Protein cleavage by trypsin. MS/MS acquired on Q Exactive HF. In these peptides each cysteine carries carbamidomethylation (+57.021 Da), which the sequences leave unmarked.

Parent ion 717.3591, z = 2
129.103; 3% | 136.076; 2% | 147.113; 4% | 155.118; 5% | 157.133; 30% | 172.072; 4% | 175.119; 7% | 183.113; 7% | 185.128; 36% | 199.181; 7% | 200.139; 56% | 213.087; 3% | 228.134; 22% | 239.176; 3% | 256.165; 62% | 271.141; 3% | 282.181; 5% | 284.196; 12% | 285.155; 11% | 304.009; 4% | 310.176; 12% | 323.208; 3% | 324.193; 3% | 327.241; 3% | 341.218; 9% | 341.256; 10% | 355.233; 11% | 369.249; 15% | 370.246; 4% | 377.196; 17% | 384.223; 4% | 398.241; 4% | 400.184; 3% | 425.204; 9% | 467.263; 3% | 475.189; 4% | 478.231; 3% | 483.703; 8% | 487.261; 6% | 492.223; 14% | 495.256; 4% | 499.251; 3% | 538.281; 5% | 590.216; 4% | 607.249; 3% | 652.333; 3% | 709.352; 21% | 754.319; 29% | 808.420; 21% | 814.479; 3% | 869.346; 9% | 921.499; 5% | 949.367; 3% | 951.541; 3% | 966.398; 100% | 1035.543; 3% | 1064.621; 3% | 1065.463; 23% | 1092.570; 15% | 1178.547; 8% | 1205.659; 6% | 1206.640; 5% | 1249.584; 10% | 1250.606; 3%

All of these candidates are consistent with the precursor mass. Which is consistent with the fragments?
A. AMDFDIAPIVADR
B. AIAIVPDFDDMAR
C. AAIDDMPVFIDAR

Candidate B: AIAIVPDFDDMAR. Tally of matched b and y ions: 1 for A, 14 for B and 3 for C.

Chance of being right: 0.99
Assignments: 966.398 -> y8, 256.165 -> b3, 185.128 -> b2, 157.133 -> a2, 754.319 -> y6, 1065.463 -> y9, 377.196 -> y3, 369.249 -> b4, 492.223 -> y4, 284.196 -> int(AIV), 341.256 -> a4, 1249.584 -> y11, 869.346 -> y7, 483.703 -> y8(2+), 1178.547 -> y10, 175.119 -> y1, 949.367 -> y8-NH3, 213.087 -> int(PD), 607.249 -> y5
Probable second peptide in the scan: NLLGNIVGNIDYK (2+), giving 147.113 -> y1, 228.134 -> b2, 310.176 -> y2, 341.218 -> b3, 398.241 -> b4, 425.204 -> y3, 652.333 -> y5, 709.352 -> y6, 808.420 -> y7, 921.499 -> y8, 1035.543 -> y9, 1092.570 -> y10, 1205.659 -> y11